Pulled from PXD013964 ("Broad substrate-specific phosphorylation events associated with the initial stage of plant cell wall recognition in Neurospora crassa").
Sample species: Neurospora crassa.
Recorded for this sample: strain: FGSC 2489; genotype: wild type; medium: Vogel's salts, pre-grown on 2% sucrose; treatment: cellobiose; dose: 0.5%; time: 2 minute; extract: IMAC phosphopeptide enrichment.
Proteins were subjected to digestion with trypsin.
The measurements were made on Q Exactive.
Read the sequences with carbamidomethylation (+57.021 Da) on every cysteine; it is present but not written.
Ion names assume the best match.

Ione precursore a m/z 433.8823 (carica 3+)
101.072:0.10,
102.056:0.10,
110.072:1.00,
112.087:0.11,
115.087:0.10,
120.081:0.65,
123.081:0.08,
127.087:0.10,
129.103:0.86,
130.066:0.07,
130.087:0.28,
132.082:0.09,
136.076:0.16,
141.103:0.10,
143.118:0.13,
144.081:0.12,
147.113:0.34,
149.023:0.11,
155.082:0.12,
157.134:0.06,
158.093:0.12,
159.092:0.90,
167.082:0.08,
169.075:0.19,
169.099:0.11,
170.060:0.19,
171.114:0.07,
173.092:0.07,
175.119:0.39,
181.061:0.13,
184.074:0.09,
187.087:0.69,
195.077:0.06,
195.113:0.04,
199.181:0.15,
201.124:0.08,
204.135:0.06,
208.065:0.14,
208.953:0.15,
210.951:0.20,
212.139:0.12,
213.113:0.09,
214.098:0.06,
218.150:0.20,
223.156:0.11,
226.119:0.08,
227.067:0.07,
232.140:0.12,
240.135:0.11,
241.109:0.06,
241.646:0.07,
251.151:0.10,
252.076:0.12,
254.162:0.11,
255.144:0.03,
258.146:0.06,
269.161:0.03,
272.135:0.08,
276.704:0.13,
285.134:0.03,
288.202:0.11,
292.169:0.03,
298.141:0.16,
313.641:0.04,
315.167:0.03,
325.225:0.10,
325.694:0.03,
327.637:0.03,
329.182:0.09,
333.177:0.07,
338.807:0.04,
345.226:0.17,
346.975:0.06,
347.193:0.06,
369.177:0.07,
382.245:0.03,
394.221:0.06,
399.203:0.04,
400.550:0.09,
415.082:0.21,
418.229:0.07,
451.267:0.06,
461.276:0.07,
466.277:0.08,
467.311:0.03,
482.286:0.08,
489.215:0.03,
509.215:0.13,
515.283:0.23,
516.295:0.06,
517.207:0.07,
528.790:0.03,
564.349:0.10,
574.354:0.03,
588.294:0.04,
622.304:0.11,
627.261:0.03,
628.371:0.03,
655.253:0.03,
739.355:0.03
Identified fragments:
101.072  a1
102.056  imm E
110.072  imm H
120.081  imm F
129.103  y1-H2O
130.087  y1-NH3
147.113  y1
201.124  y2-NH3
218.150  y2
227.067  b2-NH3
258.146  y5^2+
298.141  internal-PAE
327.637  b6-H2O^2+
329.182  y3-H2O
347.193  y3
369.177  internal-PAEA
418.229  y4
515.283  y5
517.207  b5-H2O
628.371  y6
655.253  b6-NH3
Putative peptide: QDGSFHIPAEAK
Match probability: 0.99
Modified residues: none
Formula: C57H86N16O19
Theoretical neutral mass: 1298.6255 Da
Explained intensity: 35%
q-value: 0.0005
Source protein: Large ribosomal subunit protein uL30 (rpl-7, Q7SBD5)
Position in protein: 76-87
Observed mass: 1298.625 Da